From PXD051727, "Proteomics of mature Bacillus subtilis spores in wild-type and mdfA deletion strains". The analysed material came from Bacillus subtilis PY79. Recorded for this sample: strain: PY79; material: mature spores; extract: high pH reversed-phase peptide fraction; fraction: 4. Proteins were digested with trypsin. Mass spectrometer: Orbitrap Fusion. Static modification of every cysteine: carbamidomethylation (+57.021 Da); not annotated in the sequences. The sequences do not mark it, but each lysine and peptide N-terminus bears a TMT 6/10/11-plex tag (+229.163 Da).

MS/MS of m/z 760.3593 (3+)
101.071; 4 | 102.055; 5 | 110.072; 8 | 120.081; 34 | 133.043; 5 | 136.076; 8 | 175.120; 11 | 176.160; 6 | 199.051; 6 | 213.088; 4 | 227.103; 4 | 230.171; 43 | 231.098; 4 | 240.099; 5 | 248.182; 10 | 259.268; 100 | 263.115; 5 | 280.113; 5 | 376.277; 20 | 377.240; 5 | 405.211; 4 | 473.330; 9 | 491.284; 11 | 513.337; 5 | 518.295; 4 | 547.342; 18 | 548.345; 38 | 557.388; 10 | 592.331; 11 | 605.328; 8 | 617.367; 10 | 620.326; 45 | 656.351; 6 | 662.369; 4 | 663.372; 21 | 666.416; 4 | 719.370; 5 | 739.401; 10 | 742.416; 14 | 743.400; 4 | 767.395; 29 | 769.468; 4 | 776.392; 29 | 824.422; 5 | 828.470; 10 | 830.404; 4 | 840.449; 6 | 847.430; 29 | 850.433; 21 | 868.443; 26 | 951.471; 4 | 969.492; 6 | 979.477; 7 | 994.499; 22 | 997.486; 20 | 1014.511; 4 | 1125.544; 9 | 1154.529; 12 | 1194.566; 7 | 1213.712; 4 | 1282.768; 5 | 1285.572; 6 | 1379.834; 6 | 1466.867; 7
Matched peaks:
* 101.071 = Q immonium
* 102.055 = E immonium
* 120.081 = F immonium
* 133.043 = C(cam) immonium
* 175.120 = y1
* 213.088 = int TE-H2O
* 230.171 = cleaved tag
* 231.098 = int TE
* 377.240 = b1
* 405.211 = y3
* 491.284 = b2
* 518.295 = y4
* 592.331 = a3
* 605.328 = y5
* 620.326 = b3
* 719.370 = y6
* 739.401 = a4
* 767.395 = b4
* 776.392 = y7
* 830.404 = y8-NH3
* 840.449 = a5
* 847.430 = y8
* 850.433 = b5-H2O
* 868.443 = b5
* 969.492 = a6
* 979.477 = b6-H2O
* 994.499 = y9
* 997.486 = b6
* 1125.544 = b7
* 1154.529 = y10
* 1285.572 = b8
Proposed sequence: FNEFTEQCFAGNSLTER (0.99)
Mods: only the fixed ones
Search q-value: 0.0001
Taxon: Bacillus subtilis
Neutral mass: 2278.056 Da
Order not shown by the fragments: T15-E16